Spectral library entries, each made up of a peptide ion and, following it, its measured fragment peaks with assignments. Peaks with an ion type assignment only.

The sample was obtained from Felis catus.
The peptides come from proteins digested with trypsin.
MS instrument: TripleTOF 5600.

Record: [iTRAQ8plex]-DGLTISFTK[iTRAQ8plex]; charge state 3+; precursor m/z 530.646
• 305.211|31 "tag ion"
• 392.243|8 "a1"
• 420.243|84 "b1"
• 451.315|100 "y1"
• 477.264|76 "b2"
• 552.357|61 "y2"
• 562.349|52 "a3"
• 673.378|85 "b4-H2O"
• 691.391|94 "b4"
• 699.433|18 "y3"
• 768.450|10 "y4-H2O"
• 786.463|38 "y4"
• 891.494|19 "b6"
Est. probability: 99%

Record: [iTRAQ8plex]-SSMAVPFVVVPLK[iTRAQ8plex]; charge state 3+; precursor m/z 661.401
• 305.213|15 "tag ion"
• 344.197|24 "internal-VPF"
• 392.237|8 "b1"
• 443.259|8 "internal-VPFV"
• 451.314|79 "y1"
• 461.265|5 "b2-H2O"
• 479.265|6 "b2"
• 564.412|9 "y2"
• 582.315|5 "a3"
• 592.293|5 "b3-H2O"
• 610.309|17 "b3"
• 653.360|5 "a4"
• 681.357|3 "b4"
• 760.517|4 "y4"
• 780.421|100 "b5"
• 877.460|5 "b6"
• 1024.547|22 "b7"
• 1123.619|4 "b8"
Est. probability: 99%

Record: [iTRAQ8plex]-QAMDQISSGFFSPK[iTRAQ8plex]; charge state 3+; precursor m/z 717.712
• 201.125|4 "internal-IS"
• 205.097|2 "internal-GF"
• 244.093|9 "internal-DQ"
• 247.073|3 "internal-MD"
• 305.211|14 "tag ion"
• 318.112|5 "internal-AMD"
• 375.134|3 "internal-MDQ"
• 379.160|2 "internal-SSGF"
• 405.272|5 "a1"
• 433.270|56 "b1"
• 446.169|4 "internal-AMDQ"
• 451.315|47 "y1"
• 476.316|6 "a2"
• 487.275|3 "b2-NH3"
• 504.304|49 "b2"
• 548.371|16 "y2"
• 607.347|5 "a3"
• 617.394|3 "y3-H2O"
• 635.354|25 "b3"
• 635.399|24 "y3"
• 750.374|4 "b4"
• 782.475|10 "y4"
• 850.434|5 "a5"
• 878.429|100 "b5"
• 929.529|2 "y5"
• 963.525|3 "a6"
• 991.526|10 "b6"
• 1060.545|3 "b7-H2O"
• 1061.521|2 "b7-NH3"
• 1078.563|2 "b7"
• 1204.576|4 "b9-H2O"
• 1222.611|6 "b9"
Est. probability: 99%

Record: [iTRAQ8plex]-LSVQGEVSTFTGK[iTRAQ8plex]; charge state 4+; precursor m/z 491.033
• 286.138|11 "internal-GEV"
• 297.117|8 "internal-QGE-H2O"
• 305.209|32 "tag ion"
• 315.130|16 "internal-QGE"
• 390.299|19 "a1"
• 414.198|5 "internal-VQGE"
• 418.293|83 "b1"
• 451.312|66 "y1"
• 477.329|13 "a2"
• 487.316|100 "b2-H2O"
• 505.324|74 "b2"
• 508.336|79 "y2"
• 576.400|6 "a3"
• 586.382|20 "b3-H2O"
• 604.396|23 "b3"
• 609.386|26 "y3"
• 732.455|17 "b4"
• 756.447|6 "y4"
• 789.482|8 "b5"
• 918.515|31 "b6"
Est. probability: 99%